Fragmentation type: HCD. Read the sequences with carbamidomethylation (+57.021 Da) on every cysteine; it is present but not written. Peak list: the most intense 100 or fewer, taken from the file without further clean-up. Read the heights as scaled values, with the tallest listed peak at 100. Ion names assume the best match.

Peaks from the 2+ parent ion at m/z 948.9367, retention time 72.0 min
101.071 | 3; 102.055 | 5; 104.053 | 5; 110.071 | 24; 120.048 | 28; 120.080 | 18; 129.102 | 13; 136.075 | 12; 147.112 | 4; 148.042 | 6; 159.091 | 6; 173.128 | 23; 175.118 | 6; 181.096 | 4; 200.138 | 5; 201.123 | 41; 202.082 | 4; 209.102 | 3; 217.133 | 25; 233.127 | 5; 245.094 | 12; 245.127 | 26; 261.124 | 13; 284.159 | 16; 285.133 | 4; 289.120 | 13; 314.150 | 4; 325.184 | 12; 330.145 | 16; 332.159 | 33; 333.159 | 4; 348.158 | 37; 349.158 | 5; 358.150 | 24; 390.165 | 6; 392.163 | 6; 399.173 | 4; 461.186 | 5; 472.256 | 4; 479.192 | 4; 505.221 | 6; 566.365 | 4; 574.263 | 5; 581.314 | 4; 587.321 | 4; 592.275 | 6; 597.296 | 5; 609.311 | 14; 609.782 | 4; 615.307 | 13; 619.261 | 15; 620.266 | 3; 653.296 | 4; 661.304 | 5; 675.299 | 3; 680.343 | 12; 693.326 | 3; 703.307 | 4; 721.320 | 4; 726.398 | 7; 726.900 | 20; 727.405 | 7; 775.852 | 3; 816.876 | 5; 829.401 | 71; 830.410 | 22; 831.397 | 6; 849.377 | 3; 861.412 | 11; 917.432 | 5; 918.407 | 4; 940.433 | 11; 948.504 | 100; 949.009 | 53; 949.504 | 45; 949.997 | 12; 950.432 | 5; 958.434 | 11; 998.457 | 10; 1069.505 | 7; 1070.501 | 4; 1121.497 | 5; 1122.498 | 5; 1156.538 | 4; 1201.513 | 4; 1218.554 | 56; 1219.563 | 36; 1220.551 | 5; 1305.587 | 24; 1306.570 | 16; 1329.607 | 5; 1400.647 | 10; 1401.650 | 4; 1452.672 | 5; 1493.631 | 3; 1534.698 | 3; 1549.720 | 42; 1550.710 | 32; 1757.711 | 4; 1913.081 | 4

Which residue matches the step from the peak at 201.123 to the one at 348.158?
For a gap of 147.035, the match is methionine (M) with oxidation, with residue mass 147.035.

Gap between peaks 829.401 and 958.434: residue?
Spacing 129.033 -> glutamate (E), residue mass 129.043.

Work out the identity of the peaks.
imm(E) at 102.055 | imm(M) at 104.053 | imm(H) at 110.071 | imm(F) at 120.080 | imm(Y) at 136.075 | a2 at 173.128 | b2 at 201.123 | internal HA at 209.102 | internal PF-CO at 217.133 | internal M(+15.99)P at 245.094 | internal PF at 245.127 | internal LM(+15.99) at 261.124 | b3-CH4SO at 284.159 | internal FH at 285.133 | internal PFS-H2O at 314.150 | internal PLN at 325.184 | b3-H2O at 330.145 | internal PFS at 332.159 | internal PFS M+1 at 333.159 | b3 at 348.158 | b3 M+1 at 349.158 | y3 at 358.150 | internal PYE at 390.165 | internal M(+15.99)PF at 392.163 | internal NFH at 399.173 | internal PLNF at 472.256 | internal M(+15.99)PFS at 479.192 | y4 at 505.221 | b5-H2O at 574.263 | b5 at 592.275 | internal PLNFH at 609.311 | y10^2+ at 609.782 | b6-CH4SO at 615.307 | y5 at 619.261 | y5 M+1 at 620.266 | y11^2+ at 653.296 | b6-H2O at 661.304 | internal PFSPYE at 721.320 | y7 at 829.401 | y7 M+1 at 830.410 | p-NH3^2+ at 940.433 | y8 at 958.434 | y9 at 1121.497 | y9 M+1 at 1122.498 | y10-NH3 at 1201.513 | y10 at 1218.554 | y10 M+1 at 1219.563 | y11 at 1305.587 | y12 at 1452.672 | y13 at 1549.720

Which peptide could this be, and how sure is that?
SLM(+15.99)PFSPYEPLNFHAM (prob. 0.99)